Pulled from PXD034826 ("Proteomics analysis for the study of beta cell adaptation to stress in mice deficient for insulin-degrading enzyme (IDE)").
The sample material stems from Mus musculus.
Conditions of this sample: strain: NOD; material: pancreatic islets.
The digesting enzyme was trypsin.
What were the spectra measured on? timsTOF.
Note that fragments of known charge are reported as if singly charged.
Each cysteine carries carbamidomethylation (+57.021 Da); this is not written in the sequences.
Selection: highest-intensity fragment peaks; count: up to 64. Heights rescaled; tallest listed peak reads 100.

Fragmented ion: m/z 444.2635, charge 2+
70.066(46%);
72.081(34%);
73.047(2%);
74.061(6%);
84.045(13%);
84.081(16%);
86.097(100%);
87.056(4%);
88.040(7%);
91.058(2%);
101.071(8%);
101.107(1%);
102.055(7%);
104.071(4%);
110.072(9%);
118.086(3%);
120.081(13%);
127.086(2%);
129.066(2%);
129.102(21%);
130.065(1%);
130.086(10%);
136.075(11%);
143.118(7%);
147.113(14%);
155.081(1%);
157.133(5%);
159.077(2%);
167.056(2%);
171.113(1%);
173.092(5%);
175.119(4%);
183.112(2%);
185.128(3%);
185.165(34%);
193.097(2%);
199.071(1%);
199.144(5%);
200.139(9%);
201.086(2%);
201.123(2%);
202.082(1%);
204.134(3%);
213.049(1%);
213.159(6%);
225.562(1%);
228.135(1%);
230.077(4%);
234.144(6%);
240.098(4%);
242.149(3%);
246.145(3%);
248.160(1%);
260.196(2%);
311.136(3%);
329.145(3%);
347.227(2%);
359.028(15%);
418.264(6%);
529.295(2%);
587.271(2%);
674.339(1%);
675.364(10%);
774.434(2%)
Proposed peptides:
1. LVEQALSK 0.90
Calculated monoisotopic mass: 886.5124 Da; Intensity explained: 61%; Protein's organism: Mus musculus; Cleavage: one end was not made by the enzyme; Order not shown by the fragments: E3-Q4
What each peak is:
immonium V 72.081
immonium E-H2O 84.045
immonium K-NH3 84.081
immonium L/I 86.097
immonium Q 101.071
immonium K 101.107
immonium E 102.055
y1-H2O 129.102
y1-NH3 130.086
y1 147.113
int(AL-CO) 157.133
int(AL) 185.128
a2 185.165
y4-NH3^2 201.123
b2 213.159
y2 234.144
int(EQA-H2O) 311.136
int(EQA) 329.145
y3 347.227
y4 418.264
y5-NH3 529.295
y6 675.364
y7 774.434